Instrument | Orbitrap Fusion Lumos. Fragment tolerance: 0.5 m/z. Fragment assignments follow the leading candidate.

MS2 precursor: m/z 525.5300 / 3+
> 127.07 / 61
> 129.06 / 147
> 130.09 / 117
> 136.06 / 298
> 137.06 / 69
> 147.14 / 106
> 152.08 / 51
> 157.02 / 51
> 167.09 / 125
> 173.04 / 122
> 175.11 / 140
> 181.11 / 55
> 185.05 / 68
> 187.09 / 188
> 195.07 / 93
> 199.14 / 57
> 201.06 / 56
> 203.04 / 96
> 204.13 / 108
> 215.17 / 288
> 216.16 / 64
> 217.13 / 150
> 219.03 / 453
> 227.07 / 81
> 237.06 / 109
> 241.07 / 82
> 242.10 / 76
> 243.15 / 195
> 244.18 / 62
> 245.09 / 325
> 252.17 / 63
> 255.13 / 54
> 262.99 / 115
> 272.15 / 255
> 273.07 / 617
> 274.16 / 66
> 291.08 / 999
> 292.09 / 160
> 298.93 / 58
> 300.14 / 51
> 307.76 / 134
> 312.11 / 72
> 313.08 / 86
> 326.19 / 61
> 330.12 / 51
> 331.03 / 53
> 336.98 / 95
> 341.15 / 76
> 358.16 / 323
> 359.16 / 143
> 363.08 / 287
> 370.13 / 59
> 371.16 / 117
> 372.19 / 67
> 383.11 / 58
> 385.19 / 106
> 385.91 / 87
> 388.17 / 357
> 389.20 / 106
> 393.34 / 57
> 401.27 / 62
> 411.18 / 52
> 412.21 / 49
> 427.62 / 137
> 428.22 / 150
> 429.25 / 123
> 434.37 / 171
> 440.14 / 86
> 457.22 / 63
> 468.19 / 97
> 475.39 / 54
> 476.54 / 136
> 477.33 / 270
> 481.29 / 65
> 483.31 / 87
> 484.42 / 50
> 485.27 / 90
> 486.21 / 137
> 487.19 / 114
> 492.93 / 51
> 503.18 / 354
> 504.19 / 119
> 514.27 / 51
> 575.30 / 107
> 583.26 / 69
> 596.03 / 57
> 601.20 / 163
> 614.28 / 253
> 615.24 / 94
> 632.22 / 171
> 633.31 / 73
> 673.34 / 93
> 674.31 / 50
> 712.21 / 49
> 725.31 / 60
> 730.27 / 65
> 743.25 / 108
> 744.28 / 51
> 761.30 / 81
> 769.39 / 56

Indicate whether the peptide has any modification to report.
Yes, the peptide bears phosphorylation on S12.

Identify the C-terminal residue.
Residue: lysine (K).

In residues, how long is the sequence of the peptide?
Residues: 14.

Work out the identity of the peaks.
y(1) = 147.14 | y(2) = 204.13 | y(3) = 371.16 | y(4) = 486.21 | y(6) = 730.27 | b(2) = 243.15 | b(3) = 358.16 | b(4) = 457.22 | b(5) = 514.27 | y(1)-H2O = 129.06 | y(3)-H3PO4 = 273.07 | y(4)-H3PO4 = 388.17 | y(4)-H2O = 468.19 | y(5)-H3PO4 = 503.18 | y(6)-H3PO4 = 632.22 | y(6)-H2O = 712.21 | a(2) = 215.17 | y(5) or b(6) = 601.20 | y(4)-H3PO4 isotope = 389.20 | y(5)-H3PO4 isotope = 504.19 | y(6)-H3PO4 isotope = 633.31

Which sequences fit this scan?
IEDVGSDEEDDS[+79.9663]GK
Est. probability: 99%

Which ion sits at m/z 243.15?
That peak, m/z 243.15, is b(2): the first 2 residues (IE), charge 1+.

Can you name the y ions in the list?
y1, y2, y3, y4 and y6.

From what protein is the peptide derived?
Heat shock protein HSP 90-beta (Hsp90ab1, P11499), residues 250 to 263.

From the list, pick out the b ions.
b2, b3, b4 and b5.